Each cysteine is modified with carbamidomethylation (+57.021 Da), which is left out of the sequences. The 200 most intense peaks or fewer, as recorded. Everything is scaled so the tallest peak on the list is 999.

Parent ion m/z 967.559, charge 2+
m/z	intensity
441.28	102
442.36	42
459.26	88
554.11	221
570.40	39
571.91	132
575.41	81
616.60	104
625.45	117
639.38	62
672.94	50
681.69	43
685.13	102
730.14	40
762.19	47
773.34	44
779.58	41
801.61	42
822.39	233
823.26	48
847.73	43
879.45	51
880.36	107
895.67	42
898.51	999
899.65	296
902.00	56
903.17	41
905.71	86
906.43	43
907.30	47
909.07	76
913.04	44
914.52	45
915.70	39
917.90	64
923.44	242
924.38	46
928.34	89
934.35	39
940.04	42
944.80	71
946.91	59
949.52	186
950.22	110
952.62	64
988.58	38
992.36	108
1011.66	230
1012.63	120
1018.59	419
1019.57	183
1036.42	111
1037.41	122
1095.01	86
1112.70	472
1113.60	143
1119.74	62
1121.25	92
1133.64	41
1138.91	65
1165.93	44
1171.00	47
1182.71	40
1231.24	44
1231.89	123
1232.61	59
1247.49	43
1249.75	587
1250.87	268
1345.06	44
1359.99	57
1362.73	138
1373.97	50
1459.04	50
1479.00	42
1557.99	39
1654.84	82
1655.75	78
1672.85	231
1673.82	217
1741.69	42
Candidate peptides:
* (-17.03)-QFLSILHTIPLIVVDSR (confidence 99%)
Chemical formula: C91H148N22O24
Calculated mass: 1933.1037 Da
Matched intensity: 64%
Cleavages seen: 10 of 16
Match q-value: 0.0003
Peak annotations:
y5 575.41
y7 801.61
y8 898.51
y9 1011.66
y10 1112.70
y11 1249.75
y11^2+ 625.45
y12 1362.73
b4 459.26
b6 685.13
b7 822.39
b8 923.44
b9 1036.42
b10 1133.64
b14 1557.99
b15 1672.85
y11-NH3 1232.61
b4-H2O 441.28
b5-H2O 554.11
b8-NH3 906.43
b9-H2O 1018.59
b15-H2O 1654.84
b16^2+ or y8-H2O 880.36
b4-H2O isotope 442.36
b7 isotope 823.26
y8 isotope 899.65
b8 isotope 924.38
y9 isotope 1012.63
y10 isotope 1113.60
y11 isotope 1250.87
b15 isotope 1673.82

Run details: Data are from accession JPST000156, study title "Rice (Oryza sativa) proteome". Material from Oryza sativa was analysed. Tryptic digests of cultured rice cell proteins, optionally fractionated by SCX or IEF; nanoLC-MS/MS on an LTQ Orbitrap hybrid ion trap-orbitrap. The protease here was trypsin. Source instrument: LTQ Orbitrap. Fragments were measured at unit resolution, so match them within 0.5 m/z.